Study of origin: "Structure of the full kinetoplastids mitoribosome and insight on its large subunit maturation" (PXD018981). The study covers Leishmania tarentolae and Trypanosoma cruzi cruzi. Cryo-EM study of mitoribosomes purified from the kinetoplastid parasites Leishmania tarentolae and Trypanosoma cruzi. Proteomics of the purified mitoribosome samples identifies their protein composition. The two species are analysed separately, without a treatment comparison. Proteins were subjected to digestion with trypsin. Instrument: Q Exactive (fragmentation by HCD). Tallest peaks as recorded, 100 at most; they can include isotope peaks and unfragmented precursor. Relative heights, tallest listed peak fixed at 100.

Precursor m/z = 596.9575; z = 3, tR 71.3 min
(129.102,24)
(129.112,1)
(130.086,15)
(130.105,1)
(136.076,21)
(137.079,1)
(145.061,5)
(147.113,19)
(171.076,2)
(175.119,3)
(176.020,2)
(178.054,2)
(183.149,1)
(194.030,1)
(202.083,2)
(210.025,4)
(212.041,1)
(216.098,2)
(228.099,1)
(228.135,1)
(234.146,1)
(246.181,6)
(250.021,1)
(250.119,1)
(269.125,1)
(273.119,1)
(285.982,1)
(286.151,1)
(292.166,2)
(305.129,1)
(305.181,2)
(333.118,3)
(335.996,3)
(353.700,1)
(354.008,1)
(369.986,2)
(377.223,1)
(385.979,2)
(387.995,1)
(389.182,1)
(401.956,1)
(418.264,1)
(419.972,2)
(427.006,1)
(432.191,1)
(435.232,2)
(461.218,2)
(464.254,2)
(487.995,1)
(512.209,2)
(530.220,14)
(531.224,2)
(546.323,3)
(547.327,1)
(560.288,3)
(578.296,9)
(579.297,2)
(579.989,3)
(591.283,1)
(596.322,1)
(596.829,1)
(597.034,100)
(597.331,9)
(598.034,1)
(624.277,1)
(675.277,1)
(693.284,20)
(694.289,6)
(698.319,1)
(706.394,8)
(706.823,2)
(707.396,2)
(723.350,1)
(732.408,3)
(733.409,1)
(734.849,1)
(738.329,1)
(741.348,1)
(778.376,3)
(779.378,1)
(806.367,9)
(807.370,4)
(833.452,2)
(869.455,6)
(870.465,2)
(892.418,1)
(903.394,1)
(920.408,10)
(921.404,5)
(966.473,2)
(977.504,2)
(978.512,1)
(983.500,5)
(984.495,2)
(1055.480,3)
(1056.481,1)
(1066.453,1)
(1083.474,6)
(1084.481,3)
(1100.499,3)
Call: EREDYLNYKNSMVK (99%)
Modifications: none
Calculated mass: 1787.8512 Da
Error: -0.3 ppm
Share of listed intensity explained: 57%
Bond coverage: 11 of 13
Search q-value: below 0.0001
Protein: Uncharacterized protein (LtaPh_2809900, A0A640KKK0)
Taxon: Leishmania tarentolae
Observed mass: 1787.851 Da
Order taken from the database: E1-R2, E3-D4
Assigned peaks:
129.102 y1-H2O
129.112 imm R
130.086 y1-NH3
130.105 y1-H2O isotope
136.076 imm Y
137.079 imm Y isotope
147.113 y1
202.083 int NS
228.135 int LN
246.181 y2
269.125 b2-NH3
286.151 b2
292.166 int YK
353.700 y6++
377.223 y3
432.191 int NSMV
435.232 y7++
461.218 int KNSM
464.254 y4
512.209 b4-H2O
530.220 b4
531.224 b4 isotope
560.288 y5-H2O
578.296 y5
579.297 y5 isotope
591.283 prec-NH3+++
675.277 b5-H2O
693.284 b5
694.289 b5 isotope
698.319 b11-NH3++
706.394 y6
706.823 b11++
707.396 y6 isotope
778.376 a6
779.378 a6 isotope
806.367 b6
807.370 b6 isotope
869.455 y7
870.465 y7 isotope
892.418 a7
903.394 b7-NH3
920.408 b7
921.404 b7 isotope
966.473 y8-NH3
983.500 y8
984.495 y8 isotope
1055.480 a8
1056.481 a8 isotope
1066.453 b8-NH3
1083.474 b8
1084.481 b8 isotope